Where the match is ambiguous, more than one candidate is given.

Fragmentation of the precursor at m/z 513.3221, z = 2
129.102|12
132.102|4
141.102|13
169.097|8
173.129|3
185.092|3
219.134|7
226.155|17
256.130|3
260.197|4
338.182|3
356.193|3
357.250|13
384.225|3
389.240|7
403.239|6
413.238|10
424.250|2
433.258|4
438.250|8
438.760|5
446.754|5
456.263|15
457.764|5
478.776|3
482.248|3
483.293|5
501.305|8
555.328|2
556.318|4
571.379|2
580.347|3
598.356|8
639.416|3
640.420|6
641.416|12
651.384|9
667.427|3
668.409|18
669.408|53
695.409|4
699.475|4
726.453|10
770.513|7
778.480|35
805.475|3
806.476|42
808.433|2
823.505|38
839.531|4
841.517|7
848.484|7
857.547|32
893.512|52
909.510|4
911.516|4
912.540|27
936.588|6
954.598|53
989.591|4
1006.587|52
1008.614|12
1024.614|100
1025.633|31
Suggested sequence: APSAKTLPKI - 0.99
Modifications: none | Elemental formula: C47H84N12O13 | Calculated monoisotopic mass: 1024.6281 Da | Taxon: Homo sapiens | Precursor neutral mass: 1024.630 Da | Order not fixed by the main ion series: T6-L7
Peak labels:
132.102: y1
141.102: a2
169.097: b2
256.130: b3
260.197: y2
357.250: y3
384.225: PSAK internal
571.379: y5
598.356: PSAKTL internal
651.384: b7-H2O
699.475: y6
770.513: y7
839.531: y8-H2O
857.547: y8
936.588: y9-H2O
954.598: y9
1025.633: precursor

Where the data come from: Sample: Homo sapiens. Sample details: strain: C1R.B*07:02; material: B-lymphoblastoid cells; genotype: transfected with HLA-B*07:02; treatment: uninfected; extract: HLA class I peptides immunopurified with W6/32 antibody; fraction: pool 4. Protease treatment was omitted before the peptides were measured. The instrument used was Q Exactive.